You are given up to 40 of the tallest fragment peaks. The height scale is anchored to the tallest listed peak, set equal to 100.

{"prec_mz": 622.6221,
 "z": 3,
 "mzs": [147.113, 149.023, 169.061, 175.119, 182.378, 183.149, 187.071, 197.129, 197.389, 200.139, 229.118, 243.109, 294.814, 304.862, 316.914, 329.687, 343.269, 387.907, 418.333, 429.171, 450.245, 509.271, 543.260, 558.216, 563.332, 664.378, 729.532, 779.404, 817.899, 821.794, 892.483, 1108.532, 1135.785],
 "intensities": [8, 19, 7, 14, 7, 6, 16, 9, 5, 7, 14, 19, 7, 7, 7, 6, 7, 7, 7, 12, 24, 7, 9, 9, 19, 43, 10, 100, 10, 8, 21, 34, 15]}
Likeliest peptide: NQGEEEGTEIDTLQFR, 0.99
Modified residues: none | Molecular formula: C77H120N22O32 | Share of listed intensity explained: 59% | Bonds covered: 9 of 15 | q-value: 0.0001 | Protein's organism: Mus musculus | Stretches of unproven order: N1-Q2, G3-E4, E6-E9, Q14-F15
Fragment annotation: 175.119 y1, 450.245 y3, 563.332 y4, 664.378 y5, 779.404 y6, 892.483 y7, 243.109 b2, 429.171 b4, 558.216 b5, 169.061 internal GE-H2O, 187.071 internal GE, 229.118 internal ID

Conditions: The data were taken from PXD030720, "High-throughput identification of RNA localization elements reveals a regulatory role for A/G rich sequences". Organism: Mus musculus. Peptides were generated by digestion with trypsin. Spectra from Q Exactive HF. Multiply charged fragments may be listed at their singly charged m/z, since the data were charge-deconvoluted.